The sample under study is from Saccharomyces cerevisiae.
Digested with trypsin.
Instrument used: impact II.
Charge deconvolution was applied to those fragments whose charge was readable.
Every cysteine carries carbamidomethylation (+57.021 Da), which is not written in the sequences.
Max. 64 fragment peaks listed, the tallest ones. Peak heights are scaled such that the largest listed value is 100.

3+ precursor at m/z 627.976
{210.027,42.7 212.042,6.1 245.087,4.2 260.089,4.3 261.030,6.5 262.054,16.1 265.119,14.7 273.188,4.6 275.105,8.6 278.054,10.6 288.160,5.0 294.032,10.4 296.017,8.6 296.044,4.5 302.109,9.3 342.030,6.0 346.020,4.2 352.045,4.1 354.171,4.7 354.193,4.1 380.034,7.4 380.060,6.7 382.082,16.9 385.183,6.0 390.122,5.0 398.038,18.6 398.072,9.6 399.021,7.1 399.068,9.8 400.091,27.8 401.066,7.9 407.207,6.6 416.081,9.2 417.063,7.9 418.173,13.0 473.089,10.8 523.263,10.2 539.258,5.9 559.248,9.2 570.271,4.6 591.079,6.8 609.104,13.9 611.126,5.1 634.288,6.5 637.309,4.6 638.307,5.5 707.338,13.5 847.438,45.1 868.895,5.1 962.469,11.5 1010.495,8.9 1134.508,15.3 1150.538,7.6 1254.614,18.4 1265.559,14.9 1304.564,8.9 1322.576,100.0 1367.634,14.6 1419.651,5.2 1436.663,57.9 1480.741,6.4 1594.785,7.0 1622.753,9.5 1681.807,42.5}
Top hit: SLSNIDELYSLRNDDK
Est. probability: 0.90
Theoretical neutral mass: 1880.9116 Da
Intensity explained: 16%
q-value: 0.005
Organism: Saccharomyces cerevisiae
Measured neutral mass: 1880.906 Da
Fragment ions:
y7	847.438
y14	1681.807
y11	1367.634
y8	1010.495
y13	1594.785
y12	1480.741
b3	288.160